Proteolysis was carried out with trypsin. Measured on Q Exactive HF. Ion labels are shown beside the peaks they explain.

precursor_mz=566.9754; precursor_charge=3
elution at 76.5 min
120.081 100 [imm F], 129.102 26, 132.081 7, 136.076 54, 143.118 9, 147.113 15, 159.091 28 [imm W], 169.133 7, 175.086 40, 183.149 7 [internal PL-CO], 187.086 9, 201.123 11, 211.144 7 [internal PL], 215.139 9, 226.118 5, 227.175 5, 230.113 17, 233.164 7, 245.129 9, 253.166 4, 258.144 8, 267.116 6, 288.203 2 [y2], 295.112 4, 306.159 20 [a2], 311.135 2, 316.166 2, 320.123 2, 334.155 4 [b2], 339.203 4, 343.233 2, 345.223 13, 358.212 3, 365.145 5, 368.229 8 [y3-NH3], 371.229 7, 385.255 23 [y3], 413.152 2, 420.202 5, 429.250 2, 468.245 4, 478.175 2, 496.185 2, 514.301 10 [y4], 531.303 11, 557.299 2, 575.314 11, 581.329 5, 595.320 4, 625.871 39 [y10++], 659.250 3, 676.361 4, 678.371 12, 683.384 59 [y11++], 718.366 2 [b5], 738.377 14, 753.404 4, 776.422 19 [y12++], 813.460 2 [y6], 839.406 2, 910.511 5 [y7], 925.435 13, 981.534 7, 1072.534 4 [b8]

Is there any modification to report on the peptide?
No, there is none to report.

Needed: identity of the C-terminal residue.
R, arginine.

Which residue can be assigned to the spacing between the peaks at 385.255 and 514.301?
The spacing comes out at 129.046. That corresponds to glutamate (E), residue mass 129.043.

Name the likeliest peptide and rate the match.
#1 FWDLRAPWLEPLR, secure

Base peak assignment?
m/z 120.081 is identified as imm F, representing the immonium ion of phenylalanine.

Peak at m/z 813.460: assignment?
The peak at m/z 813.460 is assigned to y6, which represents the last 6 residues (WLEPLR), charge 1+.